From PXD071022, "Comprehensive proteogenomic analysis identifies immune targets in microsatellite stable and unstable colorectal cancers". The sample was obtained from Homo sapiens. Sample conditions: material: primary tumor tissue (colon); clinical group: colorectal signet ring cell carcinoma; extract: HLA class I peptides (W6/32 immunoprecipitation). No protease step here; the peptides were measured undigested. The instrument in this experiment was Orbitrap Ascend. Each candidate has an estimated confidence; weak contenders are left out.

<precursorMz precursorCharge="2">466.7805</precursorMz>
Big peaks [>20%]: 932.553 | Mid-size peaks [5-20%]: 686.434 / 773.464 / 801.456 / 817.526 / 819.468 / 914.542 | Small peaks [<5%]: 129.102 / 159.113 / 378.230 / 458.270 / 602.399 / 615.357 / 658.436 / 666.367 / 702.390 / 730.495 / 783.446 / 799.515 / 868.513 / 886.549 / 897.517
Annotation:
602.399 y5
730.495 y6 +K
817.526 y7 +S
615.357 b5
702.390 b6 +S
801.456 b7 +V
799.515 y7-H2O
783.446 b7-H2O
773.464 a7
458.270 prec-NH3 2+
932.553 prec
Sequence: DSKRKSVL (very high)
PTMs: none
Calculated mass: 931.5451 Da
Matched intensity: 82%
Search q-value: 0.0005
Source protein: Collagen alpha-3(VI) chain (COL6A3, P12111)